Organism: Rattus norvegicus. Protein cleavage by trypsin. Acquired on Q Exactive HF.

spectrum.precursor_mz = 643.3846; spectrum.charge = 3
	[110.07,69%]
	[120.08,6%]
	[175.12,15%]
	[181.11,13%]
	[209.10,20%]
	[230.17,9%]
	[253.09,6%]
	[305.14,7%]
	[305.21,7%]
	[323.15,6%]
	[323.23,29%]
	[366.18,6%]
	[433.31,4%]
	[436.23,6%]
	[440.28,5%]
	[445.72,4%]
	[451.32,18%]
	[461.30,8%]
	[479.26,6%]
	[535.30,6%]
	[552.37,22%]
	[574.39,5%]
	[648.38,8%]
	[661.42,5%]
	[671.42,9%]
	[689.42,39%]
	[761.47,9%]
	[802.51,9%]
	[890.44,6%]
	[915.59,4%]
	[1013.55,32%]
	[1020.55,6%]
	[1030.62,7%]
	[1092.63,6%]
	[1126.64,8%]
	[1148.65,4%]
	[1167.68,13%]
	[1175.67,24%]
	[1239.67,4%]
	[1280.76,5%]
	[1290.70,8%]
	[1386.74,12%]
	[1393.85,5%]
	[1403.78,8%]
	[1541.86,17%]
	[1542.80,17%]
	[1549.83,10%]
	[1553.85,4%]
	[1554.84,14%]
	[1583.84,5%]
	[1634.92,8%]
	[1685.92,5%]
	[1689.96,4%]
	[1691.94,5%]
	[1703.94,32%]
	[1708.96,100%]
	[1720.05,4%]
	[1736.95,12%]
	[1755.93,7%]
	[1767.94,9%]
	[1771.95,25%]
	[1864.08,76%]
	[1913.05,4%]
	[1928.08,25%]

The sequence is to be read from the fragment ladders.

Precursor (3+) at m/z 643.3846: neutral mass 1927.132 Da.

Start at 19.018 (water plus a proton) and follow the y series from the C-terminus:
y1 451.32: +432.30 = K(+304.21)
y2 552.37: +101.05 = T
y3 689.42: +137.05 = H
y4 802.51: +113.09 = L/I
y5 915.59: +113.08 = L/I
y6 1030.62: +115.03 = D
y7 1167.68: +137.06 = H
y8 1280.76: +113.08 = L/I
y9 1393.85: +113.09 = L/I
y? 1720.05: +326.20 = an unassigned stretch
Gap between the last y ion and the whole peptide (MH+): 208.09 = possibly A + H (order not shown)

b fragments, read from the N-terminus, starting with one proton (1.007):
b2 209.10: +208.09 = possibly A + H (order not shown)
b3 323.15: +114.05 = N
b4 436.23: +113.08 = L/I
b5 535.30: +99.07 = V
b6 648.38: +113.08 = L/I
b7 761.47: +113.09 = L/I
b9 1013.55: +252.08 = possibly D + H (order not shown)
b10 1126.64: +113.09 = L/I

That gives [208.09 Da]NLVLLHDLLHTK(tmtpro); these steps do not settle the rest. Each L may be isoleucine.

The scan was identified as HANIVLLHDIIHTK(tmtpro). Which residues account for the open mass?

HA accounts for the 208.09 gap (calc. 208.096).
Peptide mass: 1927.133 Da (calculated).

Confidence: 0.99
Ions assigned:
imm H 110.07
a2 181.11
b2 209.10
b3-H2O 305.14
cleaved tag 305.21
b3 323.15
internal LHD 366.18
y1-H2O 433.31
b4 436.23
internal NIVL 440.28
y1 451.32
internal LLHD 479.26
b5 535.30
y2 552.37
b6 648.38
y3-H2O 671.42
y3 689.42
b7 761.47
y4 802.51
y5 915.59
b9 1013.55
y6 1030.62
b10 1126.64
y7 1167.68
y8 1280.76
y9 1393.85
y12 1720.05